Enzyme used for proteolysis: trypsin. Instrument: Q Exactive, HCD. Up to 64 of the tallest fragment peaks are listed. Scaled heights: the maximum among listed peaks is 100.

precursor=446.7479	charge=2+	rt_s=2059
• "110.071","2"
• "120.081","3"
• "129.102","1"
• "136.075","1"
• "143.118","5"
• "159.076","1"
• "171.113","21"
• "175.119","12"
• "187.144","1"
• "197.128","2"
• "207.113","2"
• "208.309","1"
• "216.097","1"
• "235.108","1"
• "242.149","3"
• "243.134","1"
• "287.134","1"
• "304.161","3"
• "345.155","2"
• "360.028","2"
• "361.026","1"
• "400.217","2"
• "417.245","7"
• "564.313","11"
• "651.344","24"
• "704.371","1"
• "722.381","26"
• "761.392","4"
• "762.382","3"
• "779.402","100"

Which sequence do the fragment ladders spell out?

At charge 2+, a precursor m/z of 446.7479 gives a neutral mass of 891.481 Da.

y ions: C-terminus first, starting mass water plus a proton (19.018):
y1 175.119: +156.101 = R
y2 304.161: +129.042 = possibly E
y3 417.245: +113.084 = L/I
y4 564.313: +147.068 = F
y5 651.344: +87.031 = S
y6 722.381: +71.037 = A
y7 779.402: +57.021 = G
Final y -> MH+: 113.09 = L/I

b series, read from the N-terminus, beginning at a proton (1.007):
b2 171.113: +170.106 = a gap (could be A + V, or G + L/I, in either order)
b3 242.149: +71.036 = A

These steps get as far as LGASFL[129.042 Da]R, leaving the gaps open. L = Leu or Ile.

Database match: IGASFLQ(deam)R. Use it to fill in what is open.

129.042 Da is Q(deam), whose residues add up to 129.043.
Whole peptide: calculated 891.481 Da, measured 891.481.

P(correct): 0.99
Interpreted peaks: {"175.119": "y(1)+ +R", "304.161": "y(2)+ +Q(deam)", "417.245": "y(3)+ +L", "564.313": "y(4)+ +F", "651.344": "y(5)+ +S", "722.381": "y(6)+ +A", "779.402": "y(7)+ +G", "171.113": "b(2)+ +IG", "242.149": "b(3)+ +A", "287.134": "y(2)-NH3+", "400.217": "y(3)-NH3+", "704.371": "y(6)-H2O+", "761.392": "y(7)-H2O+", "762.382": "y(7)-NH3+", "143.118": "a(2)+", "159.076": "int(AS)", "207.113": "int(SF-CO)", "216.097": "int(GAS)", "235.108": "int(SF)", "243.134": "int(LQ(deam))", "120.081": "immonium F"}